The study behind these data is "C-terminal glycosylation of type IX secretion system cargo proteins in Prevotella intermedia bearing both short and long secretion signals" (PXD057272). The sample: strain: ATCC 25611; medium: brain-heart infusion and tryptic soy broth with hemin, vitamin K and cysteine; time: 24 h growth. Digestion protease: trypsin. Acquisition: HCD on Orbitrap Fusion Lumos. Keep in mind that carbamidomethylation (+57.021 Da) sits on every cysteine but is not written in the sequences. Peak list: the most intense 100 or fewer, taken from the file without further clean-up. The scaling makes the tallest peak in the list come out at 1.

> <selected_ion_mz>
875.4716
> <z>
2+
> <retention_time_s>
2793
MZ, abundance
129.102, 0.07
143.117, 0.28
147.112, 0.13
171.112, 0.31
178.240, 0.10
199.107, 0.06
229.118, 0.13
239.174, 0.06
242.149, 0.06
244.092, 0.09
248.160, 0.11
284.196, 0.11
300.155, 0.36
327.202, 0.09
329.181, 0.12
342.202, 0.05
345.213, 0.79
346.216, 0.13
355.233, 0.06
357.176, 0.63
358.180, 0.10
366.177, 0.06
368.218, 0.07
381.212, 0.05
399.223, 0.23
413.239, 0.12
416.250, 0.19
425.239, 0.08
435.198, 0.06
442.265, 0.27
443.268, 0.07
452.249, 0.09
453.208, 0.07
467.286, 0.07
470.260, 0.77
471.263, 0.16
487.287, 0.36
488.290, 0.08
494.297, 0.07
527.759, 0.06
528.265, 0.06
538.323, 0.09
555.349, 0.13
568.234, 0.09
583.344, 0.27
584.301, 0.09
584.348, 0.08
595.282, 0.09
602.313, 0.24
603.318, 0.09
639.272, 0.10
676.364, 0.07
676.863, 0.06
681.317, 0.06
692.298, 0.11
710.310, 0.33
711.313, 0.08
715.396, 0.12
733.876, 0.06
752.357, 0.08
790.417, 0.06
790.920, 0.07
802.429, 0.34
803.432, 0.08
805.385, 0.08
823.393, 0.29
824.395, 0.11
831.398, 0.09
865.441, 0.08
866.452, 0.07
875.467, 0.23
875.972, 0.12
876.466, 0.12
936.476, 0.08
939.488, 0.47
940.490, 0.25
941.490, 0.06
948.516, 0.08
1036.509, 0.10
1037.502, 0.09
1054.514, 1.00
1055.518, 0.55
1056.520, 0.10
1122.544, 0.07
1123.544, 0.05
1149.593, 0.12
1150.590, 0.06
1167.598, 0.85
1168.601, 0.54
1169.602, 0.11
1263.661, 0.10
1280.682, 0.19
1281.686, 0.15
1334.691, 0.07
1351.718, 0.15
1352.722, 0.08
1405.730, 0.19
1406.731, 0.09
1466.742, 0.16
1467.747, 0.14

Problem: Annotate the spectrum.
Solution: 147.112 = y1; 248.160 = y2; 345.213 = y3; 416.250 = y4; 487.287 = y5; 602.313 = y6; 715.396 = y7; 802.429 = y8; 939.488 = y9; 1054.514 = y10; 527.759 = y10^2; 1167.598 = y11; 584.301 = y11^2; 1280.682 = y12; 1351.718 = y13; 676.364 = y13^2; 1466.742 = y14; 733.876 = y14^2; 790.417 = y15^2; 171.112 = b2; 284.196 = b3; 399.223 = b4; 470.260 = b5; 583.344 = b6; 948.516 = b9; 1263.661 = b12; 1334.691 = b13; 1405.730 = b14; 129.102 = y1-18; 327.202 = y3-18; 1036.509 = y10-18; 1149.593 = y11-18; 381.212 = b4-18; 452.249 = b5-18; 143.117 = a2; 442.265 = a5; 555.349 = a6; 875.467 = p^2; 199.107 = int PT; 229.118 = int ID; 300.155 = int IDA; 342.202 = int IID; 366.177 = int LN(+0.98)H; 413.239 = int IIDA; 453.208 = int LN(+0.98)HS; 346.216 = y3 13C; 443.268 = a5 13C; 471.263 = b5 13C; 488.290 = y5 13C; 528.265 = y10^2 13C; 584.348 = b6 13C; 603.318 = y6 13C; 676.863 = y13^2 13C; 790.920 = y15^2 13C; 803.432 = y8 13C; 875.972 = p^2 13C; 876.466 = p^2 13C2; 940.490 = y9 13C; 941.490 = y9 13C2; 1055.518 = y10 13C; 1056.520 = y10 13C2; 1150.590 = y11-18 13C; 1168.601 = y11 13C; 1169.602 = y11 13C2; 1281.686 = y12 13C; 1352.722 = y13 13C; 1406.731 = b14 13C; 1467.747 = y14 13C

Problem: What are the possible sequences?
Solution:
* GIIDAILN(+0.98)HSIDAAPTK - very strong, 99%

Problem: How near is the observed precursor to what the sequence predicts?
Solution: Calculation gives m/z 875.4727, hence an error of -1.3 ppm.